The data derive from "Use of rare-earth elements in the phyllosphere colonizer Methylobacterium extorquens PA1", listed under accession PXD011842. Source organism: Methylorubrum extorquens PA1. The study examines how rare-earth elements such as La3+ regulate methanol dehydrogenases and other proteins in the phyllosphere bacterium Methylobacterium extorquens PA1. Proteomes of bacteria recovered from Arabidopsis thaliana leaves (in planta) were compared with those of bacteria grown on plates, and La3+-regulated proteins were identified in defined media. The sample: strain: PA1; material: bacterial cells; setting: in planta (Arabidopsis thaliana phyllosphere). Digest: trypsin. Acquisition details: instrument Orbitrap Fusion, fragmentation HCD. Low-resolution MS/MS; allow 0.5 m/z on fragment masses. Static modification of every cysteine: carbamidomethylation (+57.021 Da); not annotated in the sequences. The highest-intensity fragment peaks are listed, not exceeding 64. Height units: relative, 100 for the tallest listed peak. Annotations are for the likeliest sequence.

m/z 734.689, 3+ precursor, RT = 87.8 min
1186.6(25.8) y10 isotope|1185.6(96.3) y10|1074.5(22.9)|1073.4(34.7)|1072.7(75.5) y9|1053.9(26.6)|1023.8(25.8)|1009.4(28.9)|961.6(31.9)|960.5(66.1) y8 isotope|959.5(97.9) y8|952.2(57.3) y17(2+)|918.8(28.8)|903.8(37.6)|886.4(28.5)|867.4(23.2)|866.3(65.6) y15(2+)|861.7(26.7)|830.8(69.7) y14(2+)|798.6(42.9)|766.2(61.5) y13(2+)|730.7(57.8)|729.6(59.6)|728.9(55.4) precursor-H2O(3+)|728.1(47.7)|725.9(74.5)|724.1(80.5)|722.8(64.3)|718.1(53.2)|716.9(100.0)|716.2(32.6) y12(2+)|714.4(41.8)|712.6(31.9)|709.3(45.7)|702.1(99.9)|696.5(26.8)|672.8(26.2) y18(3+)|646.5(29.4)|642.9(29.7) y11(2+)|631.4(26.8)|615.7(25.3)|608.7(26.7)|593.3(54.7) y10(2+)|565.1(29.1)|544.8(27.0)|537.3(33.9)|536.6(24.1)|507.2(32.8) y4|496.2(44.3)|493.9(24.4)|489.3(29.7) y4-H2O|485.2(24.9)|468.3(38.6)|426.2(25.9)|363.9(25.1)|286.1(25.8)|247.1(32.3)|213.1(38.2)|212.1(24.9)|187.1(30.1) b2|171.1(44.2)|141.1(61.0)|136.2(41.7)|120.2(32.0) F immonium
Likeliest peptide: ADLGDAEVFVLIDEAHCATR
Match confidence: secure, 99%
Formula: C94H148N26O33S; Theoretical neutral mass: 2201.0423 Da; Cleavages seen: 11 of 19; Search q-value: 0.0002; Neutral mass: 2201.045 Da